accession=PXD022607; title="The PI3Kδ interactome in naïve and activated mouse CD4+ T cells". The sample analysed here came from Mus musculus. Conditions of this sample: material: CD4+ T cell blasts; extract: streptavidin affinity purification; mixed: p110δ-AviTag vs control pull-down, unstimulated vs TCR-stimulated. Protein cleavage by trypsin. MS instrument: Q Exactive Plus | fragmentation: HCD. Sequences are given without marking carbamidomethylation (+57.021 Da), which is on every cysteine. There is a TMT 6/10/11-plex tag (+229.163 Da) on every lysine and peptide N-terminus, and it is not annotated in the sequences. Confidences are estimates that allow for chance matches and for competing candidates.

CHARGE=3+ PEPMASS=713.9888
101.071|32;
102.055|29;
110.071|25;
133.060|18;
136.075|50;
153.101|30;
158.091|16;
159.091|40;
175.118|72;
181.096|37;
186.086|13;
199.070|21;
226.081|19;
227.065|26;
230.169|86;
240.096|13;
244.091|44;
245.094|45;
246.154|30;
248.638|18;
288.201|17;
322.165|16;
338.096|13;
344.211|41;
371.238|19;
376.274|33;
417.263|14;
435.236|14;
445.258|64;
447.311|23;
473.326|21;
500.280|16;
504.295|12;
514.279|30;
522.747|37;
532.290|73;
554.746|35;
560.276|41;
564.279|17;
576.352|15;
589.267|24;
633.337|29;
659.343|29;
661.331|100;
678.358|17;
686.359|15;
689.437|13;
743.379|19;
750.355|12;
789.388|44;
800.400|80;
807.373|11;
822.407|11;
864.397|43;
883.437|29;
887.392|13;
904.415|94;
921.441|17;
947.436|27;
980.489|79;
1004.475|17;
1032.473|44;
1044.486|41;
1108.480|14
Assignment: NTSEQDQPM(+15.99)GGWEM(+15.99)IR - 99%
Molecular formula: C85[13C]4H139N24[15N]O32S2
Error: -5.5 ppm
Observed mass: 2138.945 Da
Order taken from the database: P8-M9
Assignments: 101.071 Q immonium, 102.055 E immonium, 158.091 y1-NH3, 159.091 W immonium, 175.118 y1, 230.169 cleaved tag, 244.091 int(QD), 245.094 int(PM(+15.99)), 288.201 y2, 344.211 b1, 371.238 y3-CH4SO, 417.263 a2, 435.236 y3, 445.258 b2, 500.280 y4-CH4SO, 504.295 a3, 514.279 b3-H2O, 522.747 y9-CH4SO 2+, 532.290 b3, 554.746 y9 2+, 564.279 y4, 633.337 a4, 661.331 b4, 686.359 y5-CH4SO, 743.379 y6-CH4SO, 750.355 y5, 789.388 b5, 800.400 y7-CH4SO, 807.373 y6, 864.397 y7, 887.392 b6-NH3, 904.415 b6, 947.436 y8-CH4SO, 1004.475 a7, 1032.473 b7, 1044.486 y9-CH4SO, 1108.480 y9